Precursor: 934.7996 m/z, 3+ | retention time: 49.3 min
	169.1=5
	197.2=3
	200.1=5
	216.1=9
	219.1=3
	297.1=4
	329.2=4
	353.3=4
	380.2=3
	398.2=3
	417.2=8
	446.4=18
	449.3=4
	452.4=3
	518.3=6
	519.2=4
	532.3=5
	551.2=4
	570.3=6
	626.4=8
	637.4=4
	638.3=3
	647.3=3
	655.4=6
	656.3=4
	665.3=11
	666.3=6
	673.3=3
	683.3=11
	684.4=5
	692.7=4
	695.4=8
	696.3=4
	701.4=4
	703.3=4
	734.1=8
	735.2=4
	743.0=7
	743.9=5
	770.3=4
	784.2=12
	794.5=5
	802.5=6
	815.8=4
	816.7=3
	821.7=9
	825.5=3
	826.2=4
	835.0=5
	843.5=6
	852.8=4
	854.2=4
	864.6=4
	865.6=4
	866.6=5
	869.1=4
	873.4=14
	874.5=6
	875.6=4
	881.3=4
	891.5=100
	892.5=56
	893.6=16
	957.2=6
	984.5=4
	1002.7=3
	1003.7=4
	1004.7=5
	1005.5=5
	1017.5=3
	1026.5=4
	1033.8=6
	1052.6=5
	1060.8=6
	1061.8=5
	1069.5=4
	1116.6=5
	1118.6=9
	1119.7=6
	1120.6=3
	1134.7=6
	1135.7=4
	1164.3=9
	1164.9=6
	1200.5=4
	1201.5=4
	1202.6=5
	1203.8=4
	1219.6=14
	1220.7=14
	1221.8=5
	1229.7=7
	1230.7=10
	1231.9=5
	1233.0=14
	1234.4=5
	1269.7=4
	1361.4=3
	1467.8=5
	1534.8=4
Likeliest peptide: FSYDGLPTTSTVNTVTNIPVYDNGVK [near certain, 99%]
Modifications: none
Error: +0.4 ppm
Explained intensity: 44%
Cleavages seen: 13 of 25
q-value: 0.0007
Source protein: Endoglucanase G (celCCG, P37700)
Termini: one end was not made by the enzyme
Assigned peaks: 417.2 [y4]; 532.3 [y5]; 695.4 [y6]; 794.5 [y7]; 891.5 [y8]; 446.4 [y8²⁺]; 1004.7 [y9]; 1118.6 [y10]; 1219.6 [y11]; 398.2 [b3]; 570.3 [b5]; 683.3 [b6]; 1069.5 [b10]; 1269.7 [b12]; 873.4 [y8-H2O]; 380.2 [b3-H2O]; 665.3 [b6-H2O]; 734.1 [b14-H2O²⁺]; 666.3 [b6-H2O isotope]; 684.4 [b6 isotope]; 696.3 [y6 isotope]; 892.5 [y8 isotope]; 1119.7 [y10 isotope]

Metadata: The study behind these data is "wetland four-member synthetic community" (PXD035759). A four-species synthetic wetland community (cellulolytic fermenter, sulfate reducer, hydrogenotrophic and acetoclastic methanogens) was grown on cellulose for 7 days, with or without daily sulfate addition, to study cross-feeding and the response to sulfate intrusion. The digestion used trypsin. Precursors were fragmented using HCD; instrument: LTQ Orbitrap Elite. Expect fragment mass errors of up to 0.5 m/z.